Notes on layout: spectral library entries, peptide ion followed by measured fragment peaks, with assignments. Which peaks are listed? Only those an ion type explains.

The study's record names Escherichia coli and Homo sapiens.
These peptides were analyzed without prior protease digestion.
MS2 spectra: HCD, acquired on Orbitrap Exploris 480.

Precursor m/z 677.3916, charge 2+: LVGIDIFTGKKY
120.081;55 <imm F>
136.076;55 <imm Y>
185.165;100 <a2+>
213.160;34 <b2+>
242.187;11 <a3+>
270.182;32 <b3+>
286.140;11 <int. GID>
310.176;11 <y2+>
571.315;13 <y10++>
596.341;16 <y5+>
620.849;10 <y11++>
743.410;26 <y6+>
856.491;18 <y7+>
971.520;44 <y8+>
1141.625;83 <y10+>
Confidence in the match: confident

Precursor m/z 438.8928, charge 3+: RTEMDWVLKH
110.071;51 <imm H>
156.077;100 <y1+>
159.092;85 <imm W>
284.169;12 <y2+>
387.199;34 <b3+>
397.257;25 <y3+>
399.239;10 <int. WVL>
496.329;17 <y4+>
518.233;15 <b4+>
633.263;95 <b5+>
819.344;30 <b6+>
Confidence in the match: confident